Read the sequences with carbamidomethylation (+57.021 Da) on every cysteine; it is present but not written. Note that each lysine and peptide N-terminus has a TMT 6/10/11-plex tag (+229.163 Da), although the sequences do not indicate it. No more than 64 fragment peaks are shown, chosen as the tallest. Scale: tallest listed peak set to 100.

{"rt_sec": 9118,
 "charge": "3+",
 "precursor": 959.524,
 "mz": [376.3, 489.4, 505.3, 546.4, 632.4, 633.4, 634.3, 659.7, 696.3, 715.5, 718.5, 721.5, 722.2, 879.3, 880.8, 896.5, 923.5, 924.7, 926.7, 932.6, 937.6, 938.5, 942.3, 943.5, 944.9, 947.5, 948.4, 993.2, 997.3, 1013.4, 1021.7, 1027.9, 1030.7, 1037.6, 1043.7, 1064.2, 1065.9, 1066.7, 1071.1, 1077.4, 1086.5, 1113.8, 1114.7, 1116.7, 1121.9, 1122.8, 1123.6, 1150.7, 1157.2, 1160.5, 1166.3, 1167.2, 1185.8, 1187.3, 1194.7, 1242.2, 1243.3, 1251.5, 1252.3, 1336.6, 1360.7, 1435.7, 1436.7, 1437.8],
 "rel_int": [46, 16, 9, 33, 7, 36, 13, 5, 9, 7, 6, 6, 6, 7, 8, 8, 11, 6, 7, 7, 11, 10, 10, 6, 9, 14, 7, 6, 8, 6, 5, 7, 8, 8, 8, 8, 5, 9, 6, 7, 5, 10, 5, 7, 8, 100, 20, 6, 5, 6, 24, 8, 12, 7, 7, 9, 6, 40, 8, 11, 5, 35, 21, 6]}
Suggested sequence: LDLGSN(deam)EFTEVPEVLEQLSGLK - leaning
Observed mass: 2875.550 Da
Marked peaks: 376.3: y1; 489.4: y2; 546.4: y3; 633.4: y4; 1116.7: y8; 721.5: y11++; 715.5: b5; 1336.6: b10; 1435.7: b11; 718.5: b11++; 937.6: b15++; 1065.9: b17++; 1122.8: b18++; 1166.3: b19++; 1194.7: b20++; 1251.5: b21++; 993.2: b16-H2O++; 1113.8: b18-H2O++; 1157.2: b19-H2O++; 1185.8: b20-H2O++; 1242.2: b21-H2O++; 634.3: y4 iso1; 1436.7: b11 iso1

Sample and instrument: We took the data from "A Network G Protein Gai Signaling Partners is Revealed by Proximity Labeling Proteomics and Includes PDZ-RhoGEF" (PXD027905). Source species: Homo sapiens. The digest was prepared with trypsin. MS instrument: Orbitrap Fusion | fragmentation: CID. MS2 resolution: low (0.5 m/z tolerance).